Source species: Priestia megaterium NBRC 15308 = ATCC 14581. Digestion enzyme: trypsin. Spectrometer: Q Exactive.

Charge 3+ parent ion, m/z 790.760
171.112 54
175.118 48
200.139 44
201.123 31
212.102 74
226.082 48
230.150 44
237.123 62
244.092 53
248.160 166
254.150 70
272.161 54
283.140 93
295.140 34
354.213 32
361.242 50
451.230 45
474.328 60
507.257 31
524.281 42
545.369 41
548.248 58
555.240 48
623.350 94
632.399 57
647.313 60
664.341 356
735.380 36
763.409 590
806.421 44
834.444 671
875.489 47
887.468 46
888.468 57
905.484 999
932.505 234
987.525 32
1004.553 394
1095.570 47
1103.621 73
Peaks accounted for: 248.160 y2; 361.242 y3; 474.328 y4; 545.369 y5; 632.399 y6; 875.489 y8; 932.505 y9; 1095.570 y10; 254.150 b3; 664.341 b8; 763.409 b9; 834.444 b10; 905.484 b11; 1004.553 b12; 1103.621 b13; 230.150 y2-H2O; 647.313 b8-NH3; 887.468 b11-H2O; 888.468 b11-NH3; 987.525 b12-NH3; 171.112 VA internal; 212.102 PGG internal; 226.082 NE-H2O internal; 244.092 NE internal; 272.161 VAT internal; 283.140 PAN internal; 451.230 PGGAPA internal; 524.281 PANVAA internal
Proposed peptide: VPGGAPANVAAVVATYGNESALITK (confident, 98%)
PTMs: none; Elemental formula: C105H172N28O34; Calculated monoisotopic mass: 2369.2591 Da; Intensity explained: 89%; Bond coverage: 15 of 24; From protein: PfkB carbohydrate kinase family protein (BG04_3460, A0A0B6AK37); Protein's organism: Priestia megaterium; Precursor neutral mass: 2369.258 Da; Order taken from the database: V1-G3, G4-N8, A14-T15, N18-E19, T24-K25